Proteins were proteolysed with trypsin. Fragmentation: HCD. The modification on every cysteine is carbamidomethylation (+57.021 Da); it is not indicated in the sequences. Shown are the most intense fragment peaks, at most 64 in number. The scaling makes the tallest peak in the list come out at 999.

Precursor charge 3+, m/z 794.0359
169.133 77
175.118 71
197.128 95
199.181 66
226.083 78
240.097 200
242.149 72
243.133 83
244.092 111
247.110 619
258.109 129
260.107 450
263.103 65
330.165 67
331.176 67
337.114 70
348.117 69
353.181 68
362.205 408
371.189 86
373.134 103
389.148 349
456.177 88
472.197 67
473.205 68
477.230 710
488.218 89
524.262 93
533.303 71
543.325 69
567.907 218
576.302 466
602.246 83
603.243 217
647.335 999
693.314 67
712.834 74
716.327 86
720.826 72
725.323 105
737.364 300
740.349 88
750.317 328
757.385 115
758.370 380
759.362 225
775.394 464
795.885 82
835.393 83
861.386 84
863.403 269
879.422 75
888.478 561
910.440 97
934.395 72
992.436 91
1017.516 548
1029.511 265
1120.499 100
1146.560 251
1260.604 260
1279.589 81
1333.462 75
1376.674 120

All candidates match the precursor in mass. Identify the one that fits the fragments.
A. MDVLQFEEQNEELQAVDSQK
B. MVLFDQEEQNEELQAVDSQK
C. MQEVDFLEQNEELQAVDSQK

It's C: MQEVDFLEQNEELQAVDSQK. b and y ion matches: 13 for A, 13 for B and 18 for C.

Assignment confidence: 0.99
Peak identities:
226.083,int NE-H2O
240.097,int QE-H2O
242.149,int LQ
243.133,int LE
244.092,int NE
258.109,int QE
260.107,b2
263.103,int DF
362.205,y3
373.134,int NEE
389.148,b3
477.230,y4
488.218,b4
576.302,y5
603.243,b5
647.335,y6
750.317,b6
757.385,y7-H2O
758.370,y7-NH3
759.362,y13++
775.394,y7
863.403,b7
888.478,y8
992.436,b8
1017.516,y9
1120.499,b9
1146.560,y10
1260.604,y11